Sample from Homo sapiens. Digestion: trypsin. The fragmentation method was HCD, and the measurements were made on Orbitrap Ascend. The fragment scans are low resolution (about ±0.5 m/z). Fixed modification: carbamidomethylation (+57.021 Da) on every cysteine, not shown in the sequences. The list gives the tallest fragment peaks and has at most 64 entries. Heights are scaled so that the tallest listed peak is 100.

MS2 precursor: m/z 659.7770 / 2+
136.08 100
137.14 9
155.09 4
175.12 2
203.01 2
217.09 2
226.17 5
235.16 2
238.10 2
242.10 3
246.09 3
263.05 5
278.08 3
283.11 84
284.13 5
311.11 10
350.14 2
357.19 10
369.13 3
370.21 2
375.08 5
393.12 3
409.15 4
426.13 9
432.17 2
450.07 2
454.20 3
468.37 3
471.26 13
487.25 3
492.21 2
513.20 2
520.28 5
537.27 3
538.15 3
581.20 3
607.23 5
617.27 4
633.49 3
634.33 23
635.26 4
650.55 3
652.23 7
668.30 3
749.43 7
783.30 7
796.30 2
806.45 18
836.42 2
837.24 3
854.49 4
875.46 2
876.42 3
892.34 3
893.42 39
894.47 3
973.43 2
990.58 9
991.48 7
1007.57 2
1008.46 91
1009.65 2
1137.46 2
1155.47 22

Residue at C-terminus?
Lysine, K.

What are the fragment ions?
y1 = 155.09, y2 = 226.17, a2 = 283.11, b2 = 311.11, y3 = 357.19, b3 = 426.13, y4-NH3 = 454.20, y4 = 471.26, b4 = 513.20, y5-NH3 = 617.27, y5 = 634.33, y5 13C = 635.26, y6 = 749.43, y7 = 806.45, y8-H2O = 875.46, y8-NH3 = 876.42, y8 = 893.42, y8 13C = 894.47, y9 = 1008.46, y9 13C = 1009.65, y10-H2O = 1137.46, y10 = 1155.47

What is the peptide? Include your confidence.
1. YFDSGDYNMAK(+8) (confidence 0.99)